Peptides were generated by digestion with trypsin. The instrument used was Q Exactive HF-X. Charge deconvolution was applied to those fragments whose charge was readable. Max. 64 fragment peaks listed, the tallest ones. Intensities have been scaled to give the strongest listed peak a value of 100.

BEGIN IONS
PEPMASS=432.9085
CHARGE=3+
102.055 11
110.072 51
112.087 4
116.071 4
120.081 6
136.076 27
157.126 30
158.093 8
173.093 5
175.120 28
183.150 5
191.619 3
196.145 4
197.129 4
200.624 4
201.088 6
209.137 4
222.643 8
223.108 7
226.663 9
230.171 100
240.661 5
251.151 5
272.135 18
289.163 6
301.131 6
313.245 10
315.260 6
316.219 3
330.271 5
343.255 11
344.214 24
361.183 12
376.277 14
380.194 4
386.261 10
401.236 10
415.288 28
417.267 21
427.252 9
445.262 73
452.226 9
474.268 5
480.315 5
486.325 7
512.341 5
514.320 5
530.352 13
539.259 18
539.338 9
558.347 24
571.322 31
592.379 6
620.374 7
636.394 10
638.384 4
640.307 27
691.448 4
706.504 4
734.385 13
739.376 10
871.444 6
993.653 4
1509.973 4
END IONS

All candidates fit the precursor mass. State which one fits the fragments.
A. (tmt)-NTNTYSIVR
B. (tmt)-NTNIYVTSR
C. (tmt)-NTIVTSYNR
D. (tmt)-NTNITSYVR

The answer is C, (tmt)-NTIVTSYNR. The b and y ion matches total 3 for A, 3 for B, 9 for C and 3 for D.

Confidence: near certain, 99%
Peaks accounted for: 230.171 is whole tag | 445.262 is b2 | 175.120 is y1 | 136.076 is Y immonium | 640.307 is y5 | 558.347 is b3 | 344.214 is b1 | 417.267 is a2 | 272.135 is y2-NH3 | 539.259 is y4 | 530.352 is a3 | 361.183 is y6-H2O²⁺ | 739.376 is y6 | 452.226 is y3 | 427.252 is b2-H2O | 158.093 is y1-NH3 | 289.163 is y2 | 112.087 is R-NH3 immonium | 316.219 is a1